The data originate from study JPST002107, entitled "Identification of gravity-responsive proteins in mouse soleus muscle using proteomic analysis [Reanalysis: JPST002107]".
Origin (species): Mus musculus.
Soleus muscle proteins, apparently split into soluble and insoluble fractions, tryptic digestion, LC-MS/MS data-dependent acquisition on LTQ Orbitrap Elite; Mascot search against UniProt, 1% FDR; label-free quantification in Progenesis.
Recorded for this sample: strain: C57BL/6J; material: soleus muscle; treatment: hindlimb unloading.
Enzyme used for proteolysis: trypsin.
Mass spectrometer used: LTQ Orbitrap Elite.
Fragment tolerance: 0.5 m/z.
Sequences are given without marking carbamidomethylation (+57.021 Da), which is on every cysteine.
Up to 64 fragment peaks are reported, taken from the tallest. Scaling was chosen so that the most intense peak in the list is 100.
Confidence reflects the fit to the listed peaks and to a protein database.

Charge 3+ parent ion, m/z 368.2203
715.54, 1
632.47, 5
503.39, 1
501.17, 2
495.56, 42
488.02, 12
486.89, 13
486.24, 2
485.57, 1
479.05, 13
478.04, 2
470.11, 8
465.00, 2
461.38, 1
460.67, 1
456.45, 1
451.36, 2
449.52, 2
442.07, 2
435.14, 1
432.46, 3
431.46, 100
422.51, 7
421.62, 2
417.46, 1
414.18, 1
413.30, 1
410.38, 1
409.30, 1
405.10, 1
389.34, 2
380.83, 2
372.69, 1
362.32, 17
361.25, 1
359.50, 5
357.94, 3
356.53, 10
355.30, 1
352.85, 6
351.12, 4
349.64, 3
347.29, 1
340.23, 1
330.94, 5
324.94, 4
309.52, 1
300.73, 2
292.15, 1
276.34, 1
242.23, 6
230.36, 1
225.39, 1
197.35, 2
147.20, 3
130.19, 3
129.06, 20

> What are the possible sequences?
LKTKENLEK - fairly confident, 90%

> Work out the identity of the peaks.
y(1)-H2O (129.06) | y(1) (147.20) | b(2) (242.23) | b(6)++ (357.94) | precursor-H2O+++ (362.32) | y(7)++ (431.46) | b(8)++ (479.05) | y(8)++ (495.56) | y(5) (632.47)

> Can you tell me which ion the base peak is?
Identity of m/z 431.46: y(7)++ - the last 7 residues (TKENLEK), charge 2+.